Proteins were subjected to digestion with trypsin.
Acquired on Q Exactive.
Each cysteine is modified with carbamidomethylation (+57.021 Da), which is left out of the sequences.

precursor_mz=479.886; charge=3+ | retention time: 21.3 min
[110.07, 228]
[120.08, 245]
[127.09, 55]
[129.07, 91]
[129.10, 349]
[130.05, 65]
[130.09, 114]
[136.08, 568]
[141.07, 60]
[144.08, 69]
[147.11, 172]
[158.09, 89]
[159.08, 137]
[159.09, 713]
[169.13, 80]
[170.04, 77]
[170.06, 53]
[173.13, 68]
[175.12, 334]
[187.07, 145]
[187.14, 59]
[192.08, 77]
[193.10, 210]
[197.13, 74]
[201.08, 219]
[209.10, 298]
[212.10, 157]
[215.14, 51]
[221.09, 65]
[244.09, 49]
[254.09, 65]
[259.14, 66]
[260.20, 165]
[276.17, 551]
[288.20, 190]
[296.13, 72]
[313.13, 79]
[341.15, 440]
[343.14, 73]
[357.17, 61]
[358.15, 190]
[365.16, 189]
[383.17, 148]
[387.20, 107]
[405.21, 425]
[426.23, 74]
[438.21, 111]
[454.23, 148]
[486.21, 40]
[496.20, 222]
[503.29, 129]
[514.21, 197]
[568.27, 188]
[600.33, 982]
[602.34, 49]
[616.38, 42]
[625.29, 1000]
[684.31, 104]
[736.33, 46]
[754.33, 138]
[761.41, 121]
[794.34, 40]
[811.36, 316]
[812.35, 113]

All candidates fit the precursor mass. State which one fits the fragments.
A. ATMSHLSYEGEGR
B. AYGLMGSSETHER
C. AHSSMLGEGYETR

Answer: C
Totals of matched b and y ions: 1 for A, 2 for B and 12 for C.

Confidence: very high, 99%
Interpreted peaks:
mz,ion
110.07,immonium H
136.08,immonium Y
158.09,y(1)-NH3+
159.08,internal GE-CO
175.12,y(1)+
187.07,internal GE
193.10,internal GY-CO
209.10,b(2)+
221.09,internal GY
259.14,y(2)-NH3+
276.17,y(2)+
296.13,b(3)+
365.16,b(4)-H2O+
383.17,b(4)+
387.20,y(3)-H2O+
405.21,y(3)+
486.21,a(5)+
496.20,b(5)-H2O+
514.21,b(5)+
568.27,y(4)+
625.29,y(5)+
684.31,b(7)+
736.33,y(6)-H2O+
754.33,y(6)+
811.36,y(7)+